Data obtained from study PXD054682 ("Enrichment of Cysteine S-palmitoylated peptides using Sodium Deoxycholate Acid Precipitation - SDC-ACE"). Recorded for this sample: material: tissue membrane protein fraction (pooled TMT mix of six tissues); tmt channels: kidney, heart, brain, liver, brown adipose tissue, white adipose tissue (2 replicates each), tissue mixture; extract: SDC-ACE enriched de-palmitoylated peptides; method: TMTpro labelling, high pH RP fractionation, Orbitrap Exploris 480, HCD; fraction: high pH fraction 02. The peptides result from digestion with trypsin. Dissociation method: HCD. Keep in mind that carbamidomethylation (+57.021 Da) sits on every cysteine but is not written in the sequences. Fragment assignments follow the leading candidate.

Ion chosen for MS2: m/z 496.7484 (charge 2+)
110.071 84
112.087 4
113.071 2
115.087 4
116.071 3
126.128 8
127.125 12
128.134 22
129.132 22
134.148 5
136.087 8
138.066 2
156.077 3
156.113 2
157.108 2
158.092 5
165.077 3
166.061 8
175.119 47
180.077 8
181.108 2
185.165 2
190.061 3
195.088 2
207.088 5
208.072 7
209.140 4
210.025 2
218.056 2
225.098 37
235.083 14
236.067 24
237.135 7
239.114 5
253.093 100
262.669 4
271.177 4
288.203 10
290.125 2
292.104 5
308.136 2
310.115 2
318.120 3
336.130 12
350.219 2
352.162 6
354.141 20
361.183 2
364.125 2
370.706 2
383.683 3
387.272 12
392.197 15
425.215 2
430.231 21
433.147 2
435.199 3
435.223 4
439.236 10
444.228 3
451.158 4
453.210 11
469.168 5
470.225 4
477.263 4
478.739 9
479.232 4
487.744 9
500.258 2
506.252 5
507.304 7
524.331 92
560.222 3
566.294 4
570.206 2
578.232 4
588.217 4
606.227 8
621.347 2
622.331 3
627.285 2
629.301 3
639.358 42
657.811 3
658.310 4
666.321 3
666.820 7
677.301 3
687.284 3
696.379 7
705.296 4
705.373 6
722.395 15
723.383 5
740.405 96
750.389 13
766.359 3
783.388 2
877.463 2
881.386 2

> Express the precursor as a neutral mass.
991.482 Da = 2 × (m/z − 1.00728).

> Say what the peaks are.
175.119 y1; 288.203 y2; 387.272 y3; 524.331 y4; 262.669 y4^2; 639.358 y5; 740.405 y6; 370.706 y6^2; 877.463 y7; 439.236 y7^2; 253.093 b2; 354.141 b3; 469.168 b4; 606.227 b5; 705.296 b6; 157.108 y1-H2O; 158.092 y1-NH3; 271.177 y2-NH3; 507.304 y4-NH3; 621.347 y5-H2O; 622.331 y5-NH3; 722.395 y6-H2O; 723.383 y6-NH3; 430.231 y7-H2O^2; 235.083 b2-H2O; 336.130 b3-H2O; 451.158 b4-H2O; 588.217 b5-H2O; 687.284 b6-H2O; 225.098 a2; 578.232 a5; 677.301 a6; 487.744 precursor-H2O^2; 209.140 internal HV-CO; 237.135 internal HV; 239.114 internal HT; 350.219 internal HVI; 352.162 internal DHV; 453.210 internal TDHV; 110.071 Imm-H; 112.087 Imm-R-NH3

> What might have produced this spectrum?
- DHTDHVIR 99%

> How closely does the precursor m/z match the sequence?
The m/z calculates to 496.7490, so the error is -1.3 ppm.

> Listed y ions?
y1, y2, y3, y4, y5, y6 and y7.

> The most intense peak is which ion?
Ion b2 is the peak at m/z 253.093: the first 2 residues (DH), charge 1+.